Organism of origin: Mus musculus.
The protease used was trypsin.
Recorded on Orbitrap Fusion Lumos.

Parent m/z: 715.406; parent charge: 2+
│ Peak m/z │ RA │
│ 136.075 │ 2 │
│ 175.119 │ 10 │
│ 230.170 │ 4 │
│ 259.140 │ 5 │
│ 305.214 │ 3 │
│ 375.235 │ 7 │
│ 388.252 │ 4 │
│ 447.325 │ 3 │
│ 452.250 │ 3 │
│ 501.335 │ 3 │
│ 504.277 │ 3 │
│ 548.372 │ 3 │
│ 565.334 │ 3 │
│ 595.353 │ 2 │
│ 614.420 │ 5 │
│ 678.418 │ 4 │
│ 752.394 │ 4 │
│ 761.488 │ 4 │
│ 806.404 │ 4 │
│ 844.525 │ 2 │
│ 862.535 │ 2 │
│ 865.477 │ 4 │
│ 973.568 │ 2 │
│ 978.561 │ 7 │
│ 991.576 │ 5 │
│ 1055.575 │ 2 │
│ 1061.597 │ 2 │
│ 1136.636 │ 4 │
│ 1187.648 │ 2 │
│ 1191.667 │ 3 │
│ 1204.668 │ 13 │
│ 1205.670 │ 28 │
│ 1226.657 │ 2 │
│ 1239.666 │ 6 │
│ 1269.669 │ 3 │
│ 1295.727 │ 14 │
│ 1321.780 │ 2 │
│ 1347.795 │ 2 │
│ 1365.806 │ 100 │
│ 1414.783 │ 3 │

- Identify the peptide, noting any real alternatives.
  [TMTpro]-M[Oxidation]LLFTEVTR [very strong]

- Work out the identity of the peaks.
  175.12 [y1]; 259.14 [y2-NH3]; 305.21 [tag ion]; 375.24 [y3]; 452.25 [b1]; 501.34 [b2-CH4SO]; 504.28 [y4]; 565.33 [b2]; 614.42 [b3-CH4SO]; 678.42 [b3]; 752.39 [y6]; 761.49 [b4-CH4SO]; 862.54 [b5-CH4SO]; 865.48 [y7]; 978.56 [y8]; 991.58 [b6-CH4SO]; 1055.58 [b6]; 1136.64 [b7-H2O]

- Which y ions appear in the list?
  y1, y3, y4, y6, y7 and y8.